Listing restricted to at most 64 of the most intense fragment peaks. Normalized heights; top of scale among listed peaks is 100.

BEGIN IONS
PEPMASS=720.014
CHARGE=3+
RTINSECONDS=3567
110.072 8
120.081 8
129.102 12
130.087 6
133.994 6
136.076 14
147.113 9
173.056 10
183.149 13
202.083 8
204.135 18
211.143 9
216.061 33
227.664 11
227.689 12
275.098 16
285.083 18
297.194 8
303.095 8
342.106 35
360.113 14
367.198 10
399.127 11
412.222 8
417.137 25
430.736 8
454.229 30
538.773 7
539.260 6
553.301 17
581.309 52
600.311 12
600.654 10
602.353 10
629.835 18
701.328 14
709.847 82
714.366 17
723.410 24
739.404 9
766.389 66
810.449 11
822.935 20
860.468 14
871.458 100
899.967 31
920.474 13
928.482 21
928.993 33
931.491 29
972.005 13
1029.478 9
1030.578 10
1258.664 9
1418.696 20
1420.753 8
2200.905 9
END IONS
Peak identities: 147.11 -> y1 +K; 204.14 -> y2 +G; 367.20 -> y3 +Y; 454.23 -> y4 +S; 553.30 -> y5 +V; 723.41 -> y7 +GI; 860.47 -> y8 +H; 430.74 -> y8++; 931.49 -> y9 +A; 1030.58 -> y10 +V; 1258.66 -> y12 +NN; 629.84 -> y12++; 1418.70 -> y13 +C(+57.02); 709.85 -> y13++; 766.39 -> y14++ +L; 822.94 -> y15++ +L; 871.46 -> y16++ +P; 899.97 -> y17++ +G; 928.48 -> y18++ +G; 972.01 -> y19++ +S; 216.06 -> b2 +(+43.01)-GD; 303.10 -> b3 +S; 360.11 -> b4 +G; 417.14 -> b5 +G; 129.10 -> y1-H2O; 130.09 -> y1-NH3; 701.33 -> y13-NH3++; 285.08 -> b3-H2O; 342.11 -> b4-H2O; 399.13 -> b5-H2O; 275.10 -> a3; 183.15 -> internal PL-CO; 202.08 -> internal SGG; 211.14 -> internal PL; 110.07 -> immonium H; 136.08 -> immonium Y
Best match: (+43.01)-GDSGGPLLC(+57.02)NNVAHGIVSYGK (high)
Formula: C91H144N28O31S | Calculated mass: 2157.0273 Da | Intensity explained: 75% | Backbone bonds with an ion: 17 of 20 | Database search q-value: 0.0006 | Measured neutral mass: 2157.020 Da | Order not shown by the fragments: G1-D2, G15-I16

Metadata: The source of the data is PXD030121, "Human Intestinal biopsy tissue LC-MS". Taxon: Homo sapiens. Conditions of this sample: material: colon biopsy tissue; clinical group: severe ulcerative colitis; treatment: none (no infliximab history). Digestion enzyme: trypsin. Run on Orbitrap Exploris 480, fragmented with HCD.